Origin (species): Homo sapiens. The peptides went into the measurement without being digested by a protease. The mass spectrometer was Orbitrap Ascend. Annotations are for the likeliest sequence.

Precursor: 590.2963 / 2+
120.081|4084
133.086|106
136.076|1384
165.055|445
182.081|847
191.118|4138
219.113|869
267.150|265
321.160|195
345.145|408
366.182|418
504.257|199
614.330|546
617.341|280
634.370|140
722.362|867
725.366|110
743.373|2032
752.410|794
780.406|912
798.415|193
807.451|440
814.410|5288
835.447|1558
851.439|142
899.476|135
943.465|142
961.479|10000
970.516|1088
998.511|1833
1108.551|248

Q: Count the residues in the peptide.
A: It contains 9 residues.

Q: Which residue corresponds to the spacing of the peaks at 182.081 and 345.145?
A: The residue mass of tyrosine (Y) is 163.063, which matches the gap of 163.064.

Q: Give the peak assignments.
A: 182.081 [y1] | 345.145 [y2] | 614.330 [y4] | 743.373 [y5] | 814.410 [y6] | 961.479 [y7] | 1108.551 [y8] | 219.113 [b2] | 366.182 [b3] | 722.362 [b6] | 835.447 [b7] | 998.511 [b8] | 725.366 [y5-H2O] | 943.465 [y7-H2O] | 191.118 [a2] | 807.451 [a7] | 970.516 [a8] | 504.257 [internal FAER] | 120.081 [imm. F] | 136.076 [imm. Y]

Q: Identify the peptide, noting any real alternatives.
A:
#1 AFFAERLYY (confidence 0.99)

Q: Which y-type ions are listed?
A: y1, y2, y4, y5, y6, y7 and y8.

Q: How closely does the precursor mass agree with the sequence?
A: Calc. m/z 590.2953, error +1.7 ppm.

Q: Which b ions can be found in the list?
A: b2, b3, b6, b7 and b8.

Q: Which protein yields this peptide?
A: Annexin A7 (ANXA7, P20073), residues 419 to 427.